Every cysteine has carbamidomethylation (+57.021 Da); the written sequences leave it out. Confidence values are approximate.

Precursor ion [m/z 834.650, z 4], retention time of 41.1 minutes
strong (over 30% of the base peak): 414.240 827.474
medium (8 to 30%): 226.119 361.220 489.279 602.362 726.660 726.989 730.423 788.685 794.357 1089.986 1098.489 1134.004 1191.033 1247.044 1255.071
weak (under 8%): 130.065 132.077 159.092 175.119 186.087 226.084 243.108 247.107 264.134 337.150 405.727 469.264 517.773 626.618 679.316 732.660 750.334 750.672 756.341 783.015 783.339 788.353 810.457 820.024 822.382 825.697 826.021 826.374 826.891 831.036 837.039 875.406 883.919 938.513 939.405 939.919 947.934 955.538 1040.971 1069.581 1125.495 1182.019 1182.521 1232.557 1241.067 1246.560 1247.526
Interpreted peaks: 175.12 -> y1, 361.22 -> y3, 489.28 -> y4, 602.36 -> y5, 730.42 -> y6, 827.47 -> y7, 414.24 -> y7++, 955.54 -> y8, 1069.58 -> y9, 947.93 -> b14++, 1040.97 -> b15++, 1098.49 -> b16++, 732.66 -> b16+++, 1134.00 -> b17++, 756.34 -> b17+++, 1191.03 -> b18++, 794.36 -> b18+++, 1255.07 -> b19++, 837.04 -> b19+++, 810.46 -> y7-NH3, 405.73 -> y7-NH3++, 938.51 -> y8-NH3, 469.26 -> y8-H2O++, 1089.99 -> b16-NH3++, 1125.50 -> b17-NH3++, 1182.02 -> b18-H2O++, 1182.52 -> b18-NH3++, 1246.56 -> b19-NH3++, 264.13 -> a2, 186.09 -> int(AN), 226.12 -> int(QP), 243.11 -> int(NQ), 159.09 -> imm. W
Best candidate: QYVFERGEYRHWNEWDANQPQLQSVR 90%
Mods: none
Monoisotopic mass: 3334.5657 Da
Bonds covered: 11 of 25
Species: Bos taurus
Observed mass: 3334.571 Da
Residues the ladder does not order: Q1-E14, S24-V25

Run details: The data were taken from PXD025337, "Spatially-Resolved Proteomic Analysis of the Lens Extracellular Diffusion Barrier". The material is from Bos taurus. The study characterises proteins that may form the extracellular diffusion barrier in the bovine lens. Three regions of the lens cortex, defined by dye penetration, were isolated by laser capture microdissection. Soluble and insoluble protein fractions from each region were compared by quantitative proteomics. Recorded for this sample: material: lens cortex (laser capture microdissected). Proteolysis: trypsin. The peptide ions were fragmented by HCD; the mass spectrometer was Q Exactive Plus.